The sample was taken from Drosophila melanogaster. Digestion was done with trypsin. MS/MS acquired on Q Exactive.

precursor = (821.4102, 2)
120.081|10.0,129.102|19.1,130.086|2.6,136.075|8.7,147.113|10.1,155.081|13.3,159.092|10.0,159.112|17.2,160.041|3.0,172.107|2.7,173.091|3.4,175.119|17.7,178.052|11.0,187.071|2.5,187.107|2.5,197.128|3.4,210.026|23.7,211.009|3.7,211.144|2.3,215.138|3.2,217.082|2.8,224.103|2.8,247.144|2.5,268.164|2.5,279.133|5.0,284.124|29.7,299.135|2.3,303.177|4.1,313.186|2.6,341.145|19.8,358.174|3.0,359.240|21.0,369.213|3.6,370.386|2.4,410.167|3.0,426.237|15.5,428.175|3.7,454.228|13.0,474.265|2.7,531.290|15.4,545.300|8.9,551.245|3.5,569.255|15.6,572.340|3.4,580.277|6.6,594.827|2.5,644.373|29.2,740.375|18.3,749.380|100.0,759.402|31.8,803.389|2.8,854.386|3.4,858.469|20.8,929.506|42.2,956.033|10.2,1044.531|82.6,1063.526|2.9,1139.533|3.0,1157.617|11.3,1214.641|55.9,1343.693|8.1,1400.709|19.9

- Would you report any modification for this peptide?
  No, none to report.

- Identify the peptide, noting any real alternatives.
  GSPGEGIDAVDLGDALR (almost certain, 99%)

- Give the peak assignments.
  {"175.119": "y1", "359.240": "y3", "474.265": "y4", "531.290": "y5", "644.373": "y6", "759.402": "y7", "858.469": "y8", "929.506": "y9", "1044.531": "y10", "1157.617": "y11", "1214.641": "y12", "1343.693": "y13", "1400.709": "y14", "749.380": "y15++", "299.135": "b4", "428.175": "b5", "740.375": "y15-H2O++", "224.103": "b3-H2O", "410.167": "b5-H2O", "580.277": "b7-H2O", "155.081": "internal PG", "187.071": "internal GE", "284.124": "internal PGE", "341.145": "internal PGEG", "454.228": "internal PGEGI", "569.255": "internal PGEGID"}